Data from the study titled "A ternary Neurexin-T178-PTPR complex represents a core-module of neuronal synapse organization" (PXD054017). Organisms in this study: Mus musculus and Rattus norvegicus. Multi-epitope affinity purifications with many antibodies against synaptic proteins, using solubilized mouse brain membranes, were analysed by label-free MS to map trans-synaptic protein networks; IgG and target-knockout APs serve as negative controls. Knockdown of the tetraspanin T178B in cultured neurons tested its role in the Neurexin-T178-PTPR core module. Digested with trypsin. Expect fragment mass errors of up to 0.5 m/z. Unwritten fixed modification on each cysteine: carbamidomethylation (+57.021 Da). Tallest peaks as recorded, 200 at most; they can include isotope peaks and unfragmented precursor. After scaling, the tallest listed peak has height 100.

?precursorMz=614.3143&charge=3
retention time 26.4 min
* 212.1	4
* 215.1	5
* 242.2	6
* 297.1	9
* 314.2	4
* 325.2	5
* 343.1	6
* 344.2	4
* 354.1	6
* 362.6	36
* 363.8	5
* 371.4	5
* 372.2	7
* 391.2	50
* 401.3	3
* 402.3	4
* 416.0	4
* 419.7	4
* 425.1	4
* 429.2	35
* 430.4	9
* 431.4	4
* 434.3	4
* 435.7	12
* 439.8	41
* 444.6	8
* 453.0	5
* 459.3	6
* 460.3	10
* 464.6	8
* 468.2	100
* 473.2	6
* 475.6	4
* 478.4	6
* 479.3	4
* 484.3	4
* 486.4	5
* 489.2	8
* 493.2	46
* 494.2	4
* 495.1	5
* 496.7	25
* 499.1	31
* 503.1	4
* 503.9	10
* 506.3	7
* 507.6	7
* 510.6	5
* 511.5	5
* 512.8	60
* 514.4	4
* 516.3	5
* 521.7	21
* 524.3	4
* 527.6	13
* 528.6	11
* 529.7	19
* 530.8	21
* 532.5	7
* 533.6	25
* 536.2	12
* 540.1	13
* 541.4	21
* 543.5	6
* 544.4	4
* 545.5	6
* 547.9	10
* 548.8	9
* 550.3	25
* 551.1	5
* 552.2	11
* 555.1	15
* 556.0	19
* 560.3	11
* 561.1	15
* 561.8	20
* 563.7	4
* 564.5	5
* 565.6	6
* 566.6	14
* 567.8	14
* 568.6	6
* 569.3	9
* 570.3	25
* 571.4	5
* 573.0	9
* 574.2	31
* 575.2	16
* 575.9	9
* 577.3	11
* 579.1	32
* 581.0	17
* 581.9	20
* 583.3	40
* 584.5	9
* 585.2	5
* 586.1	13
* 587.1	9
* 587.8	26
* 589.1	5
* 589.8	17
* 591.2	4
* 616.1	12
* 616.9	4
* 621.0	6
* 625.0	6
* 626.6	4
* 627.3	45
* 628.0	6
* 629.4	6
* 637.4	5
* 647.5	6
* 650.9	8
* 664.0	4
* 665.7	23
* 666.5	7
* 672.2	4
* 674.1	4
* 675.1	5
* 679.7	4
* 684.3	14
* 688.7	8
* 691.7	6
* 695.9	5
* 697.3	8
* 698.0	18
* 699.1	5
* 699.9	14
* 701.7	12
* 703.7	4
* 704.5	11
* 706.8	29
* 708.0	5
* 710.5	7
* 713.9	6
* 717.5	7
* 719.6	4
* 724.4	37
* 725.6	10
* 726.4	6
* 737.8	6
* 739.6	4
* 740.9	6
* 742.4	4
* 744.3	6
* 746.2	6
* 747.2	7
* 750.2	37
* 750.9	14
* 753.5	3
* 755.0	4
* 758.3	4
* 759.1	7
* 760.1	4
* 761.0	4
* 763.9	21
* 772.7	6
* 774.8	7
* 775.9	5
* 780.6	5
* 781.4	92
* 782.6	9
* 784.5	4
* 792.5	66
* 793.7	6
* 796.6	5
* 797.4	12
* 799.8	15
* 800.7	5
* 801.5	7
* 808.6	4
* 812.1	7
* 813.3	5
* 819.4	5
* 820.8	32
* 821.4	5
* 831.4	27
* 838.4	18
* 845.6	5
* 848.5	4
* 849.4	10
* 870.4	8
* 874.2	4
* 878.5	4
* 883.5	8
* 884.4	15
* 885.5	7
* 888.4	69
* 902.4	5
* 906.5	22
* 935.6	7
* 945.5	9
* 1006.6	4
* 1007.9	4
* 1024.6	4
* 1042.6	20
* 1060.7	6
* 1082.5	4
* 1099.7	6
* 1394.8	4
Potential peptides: unknown